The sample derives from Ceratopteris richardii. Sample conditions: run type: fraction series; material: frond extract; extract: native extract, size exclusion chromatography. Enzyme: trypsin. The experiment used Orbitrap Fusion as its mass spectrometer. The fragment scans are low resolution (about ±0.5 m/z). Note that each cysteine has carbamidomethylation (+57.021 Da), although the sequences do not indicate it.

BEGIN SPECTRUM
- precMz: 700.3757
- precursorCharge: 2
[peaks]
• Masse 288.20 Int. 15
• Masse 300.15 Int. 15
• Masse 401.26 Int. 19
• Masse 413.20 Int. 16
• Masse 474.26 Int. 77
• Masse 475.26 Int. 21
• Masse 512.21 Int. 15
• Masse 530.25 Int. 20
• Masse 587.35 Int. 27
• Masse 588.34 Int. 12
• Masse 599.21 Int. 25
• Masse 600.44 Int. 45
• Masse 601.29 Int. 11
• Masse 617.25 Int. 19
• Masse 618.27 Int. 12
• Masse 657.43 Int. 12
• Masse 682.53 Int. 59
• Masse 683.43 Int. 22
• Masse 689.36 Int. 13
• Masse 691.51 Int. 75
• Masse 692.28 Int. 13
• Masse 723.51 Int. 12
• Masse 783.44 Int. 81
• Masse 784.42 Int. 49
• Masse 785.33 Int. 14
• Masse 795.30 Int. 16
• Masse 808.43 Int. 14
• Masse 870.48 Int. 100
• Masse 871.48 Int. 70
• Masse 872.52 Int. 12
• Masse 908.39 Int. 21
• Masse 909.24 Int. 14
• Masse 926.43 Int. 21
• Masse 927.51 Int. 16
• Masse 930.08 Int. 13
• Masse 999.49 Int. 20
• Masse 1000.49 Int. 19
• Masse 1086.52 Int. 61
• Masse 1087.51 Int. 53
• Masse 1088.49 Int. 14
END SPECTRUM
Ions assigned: [(870.48, "y8"), (783.44, "y7"), (474.26, "y4"), (691.51, "prec-H2O 2+"), (871.48, "y8 13C"), (1086.52, "y10"), (1087.51, "y10 13C"), (784.42, "y7 13C"), (600.44, "y11 2+"), (587.35, "y5"), (599.21, "b6-H2O"), (475.26, "y4 13C"), (926.43, "b9"), (908.39, "b9-H2O"), (999.49, "y9"), (530.25, "b5"), (617.25, "b6"), (401.26, "b4"), (795.30, "b8-H2O"), (512.21, "b5-H2O"), (288.20, "y2"), (909.24, "b9-H2O 13C"), (588.34, "y5 13C")]
Proposed peptide: EAISESPVIGEIR
Probability correct: 0.99
Alternative assignments: none close
Cleavages seen: 8 of 12 | Species: Ceratopteris richardii | Measured neutral mass: 1398.737 Da | Residues the ladder does not order: E1-A2, P7-V8, G10-E11, I12-R13